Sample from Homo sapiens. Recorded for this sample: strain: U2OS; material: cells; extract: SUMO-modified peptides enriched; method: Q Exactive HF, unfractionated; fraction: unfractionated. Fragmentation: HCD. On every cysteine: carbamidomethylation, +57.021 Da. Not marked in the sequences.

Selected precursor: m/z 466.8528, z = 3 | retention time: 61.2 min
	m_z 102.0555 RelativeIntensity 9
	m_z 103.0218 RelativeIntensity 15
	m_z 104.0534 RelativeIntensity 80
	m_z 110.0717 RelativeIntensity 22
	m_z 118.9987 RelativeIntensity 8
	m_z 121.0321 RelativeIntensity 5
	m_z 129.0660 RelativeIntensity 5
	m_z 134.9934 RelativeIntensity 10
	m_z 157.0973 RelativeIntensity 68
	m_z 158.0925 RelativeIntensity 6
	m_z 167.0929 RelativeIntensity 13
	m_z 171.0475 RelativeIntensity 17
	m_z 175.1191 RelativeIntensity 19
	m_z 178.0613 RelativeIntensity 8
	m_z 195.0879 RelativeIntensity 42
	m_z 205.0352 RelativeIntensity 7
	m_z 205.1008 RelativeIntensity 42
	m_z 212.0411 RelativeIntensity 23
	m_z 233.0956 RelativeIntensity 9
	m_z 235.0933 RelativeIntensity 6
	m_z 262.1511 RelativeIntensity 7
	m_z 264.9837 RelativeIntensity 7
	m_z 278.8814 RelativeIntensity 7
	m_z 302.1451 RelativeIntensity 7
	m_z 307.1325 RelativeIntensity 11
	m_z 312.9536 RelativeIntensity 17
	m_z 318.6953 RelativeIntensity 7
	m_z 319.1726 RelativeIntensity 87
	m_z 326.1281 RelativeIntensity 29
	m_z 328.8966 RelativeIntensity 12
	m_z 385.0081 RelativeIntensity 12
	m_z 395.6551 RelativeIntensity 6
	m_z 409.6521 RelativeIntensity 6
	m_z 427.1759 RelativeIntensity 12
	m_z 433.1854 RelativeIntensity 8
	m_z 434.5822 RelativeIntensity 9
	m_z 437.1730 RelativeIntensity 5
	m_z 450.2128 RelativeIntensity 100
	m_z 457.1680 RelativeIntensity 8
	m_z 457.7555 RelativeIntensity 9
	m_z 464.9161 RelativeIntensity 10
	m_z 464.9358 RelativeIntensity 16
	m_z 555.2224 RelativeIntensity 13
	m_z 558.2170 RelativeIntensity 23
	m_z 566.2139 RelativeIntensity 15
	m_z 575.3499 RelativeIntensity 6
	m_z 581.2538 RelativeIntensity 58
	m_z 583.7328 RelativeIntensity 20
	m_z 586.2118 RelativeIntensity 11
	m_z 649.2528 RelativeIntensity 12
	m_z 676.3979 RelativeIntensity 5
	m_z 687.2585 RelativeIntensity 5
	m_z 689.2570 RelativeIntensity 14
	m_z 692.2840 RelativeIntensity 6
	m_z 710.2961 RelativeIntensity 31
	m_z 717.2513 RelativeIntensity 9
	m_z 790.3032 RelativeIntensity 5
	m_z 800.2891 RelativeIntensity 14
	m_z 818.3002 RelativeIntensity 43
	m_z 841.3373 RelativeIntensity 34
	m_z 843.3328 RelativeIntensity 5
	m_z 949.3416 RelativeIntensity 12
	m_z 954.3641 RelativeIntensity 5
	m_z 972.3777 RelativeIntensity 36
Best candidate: TMGHMMEMMGSR (very high, 99%)
Formula: C53H91N17O17S5; Calculated monoisotopic mass: 1397.5382 Da; Precursor mass error: -1.2 ppm; Share of listed intensity explained: 70%; Protein match: Cyclic AMP-responsive element-binding protein 5 (CREB5, Q02930); Residues: 254-265; Species: Homo sapiens; Precursor neutral mass: 1397.537 Da
What each peak is: 102.0555 [imm(E)]; 104.0534 [imm(M)]; 110.0717 [imm(H)]; 158.0925 [y1-NH3]; 167.0929 [GH-CO internal]; 175.1191 [y1]; 195.0879 [GH internal]; 205.1008 [a2]; 233.0956 [b2]; 262.1511 [y2]; 302.1451 [y3-NH3]; 319.1726 [y3]; 326.1281 [MGH internal]; 409.6521 [b7(2+)]; 427.1759 [b4]; 433.1854 [y4-NH3]; 450.2128 [y4]; 457.1680 [MGHM internal]; 555.2224 [y9(2+)]; 558.2170 [b5]; 581.2538 [y5]; 583.7328 [y10(2+)]; 649.2528 [y11(2+)]; 689.2570 [b6]; 692.2840 [y6-H2O]; 710.2961 [y6]; 790.3032 [a7]; 800.2891 [b7-H2O]; 818.3002 [b7]; 841.3373 [y7]; 949.3416 [b8]; 954.3641 [y8-H2O]; 972.3777 [y8]